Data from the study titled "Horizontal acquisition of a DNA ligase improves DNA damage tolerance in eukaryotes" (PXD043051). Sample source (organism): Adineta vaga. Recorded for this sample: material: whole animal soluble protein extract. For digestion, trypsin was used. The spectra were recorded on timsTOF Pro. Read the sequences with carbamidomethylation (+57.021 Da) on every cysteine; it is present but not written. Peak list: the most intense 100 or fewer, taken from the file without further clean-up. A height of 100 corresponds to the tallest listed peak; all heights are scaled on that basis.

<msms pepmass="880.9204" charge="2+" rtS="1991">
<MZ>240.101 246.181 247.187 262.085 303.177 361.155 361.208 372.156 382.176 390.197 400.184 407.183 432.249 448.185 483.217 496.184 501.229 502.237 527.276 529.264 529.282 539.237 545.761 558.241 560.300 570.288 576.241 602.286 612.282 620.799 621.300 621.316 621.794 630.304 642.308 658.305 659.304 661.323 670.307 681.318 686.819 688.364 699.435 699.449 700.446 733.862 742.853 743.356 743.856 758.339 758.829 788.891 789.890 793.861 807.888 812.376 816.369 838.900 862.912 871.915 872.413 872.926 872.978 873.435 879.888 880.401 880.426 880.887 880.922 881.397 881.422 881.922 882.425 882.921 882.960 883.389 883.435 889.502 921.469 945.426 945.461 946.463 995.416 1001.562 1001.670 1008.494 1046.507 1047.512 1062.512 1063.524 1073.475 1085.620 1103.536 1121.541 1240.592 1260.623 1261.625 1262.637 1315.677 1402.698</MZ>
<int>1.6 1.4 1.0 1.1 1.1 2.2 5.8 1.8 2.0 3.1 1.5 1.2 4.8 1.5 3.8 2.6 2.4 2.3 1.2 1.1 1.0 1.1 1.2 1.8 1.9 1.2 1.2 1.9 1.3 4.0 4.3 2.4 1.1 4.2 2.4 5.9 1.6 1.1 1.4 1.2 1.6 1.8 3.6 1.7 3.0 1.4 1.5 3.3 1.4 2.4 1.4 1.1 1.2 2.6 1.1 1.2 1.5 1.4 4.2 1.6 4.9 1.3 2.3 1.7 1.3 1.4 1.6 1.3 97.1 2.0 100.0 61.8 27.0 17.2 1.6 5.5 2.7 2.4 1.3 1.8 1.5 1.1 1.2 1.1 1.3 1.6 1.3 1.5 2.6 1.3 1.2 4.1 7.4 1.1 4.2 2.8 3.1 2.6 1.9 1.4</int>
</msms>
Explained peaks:
- 246.181: y2
- 361.208: y3
- 432.249: y4
- 560.300: y5
- 688.364: y6
- 945.461: y8
- 1046.507: y9
- 1103.536: y10
- 1240.592: y11
- 620.799: y11^2
- 742.853: y13^2
- 390.197: b3
- 658.305: b5
- 816.369: b7
- 945.426: b8
- 1073.475: b9
- 758.339: b13^2
- 612.282: y11-NH3^2
- 733.862: y13-H2O^2
- 630.304: a5
- 871.915: prec-H2O^2
- 872.413: prec-NH3^2
- 880.922: prec^2
- 621.300: y11^2 M+1
- 659.304: b5 M+1
- 881.422: prec^2 M+1
- 881.922: prec^2 M+2
- 882.425: prec^2 M+3
- 946.463: y8 M+1
- 1047.512: y9 M+1
ID: FELMHGTEQQQADVK
Assignment confidence: very strong
Formula: C75H117N21O26S; Error: +3.6 ppm; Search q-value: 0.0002; Neutral mass: 1759.826 Da; Stretches of unproven order: F1-E2, V14-K15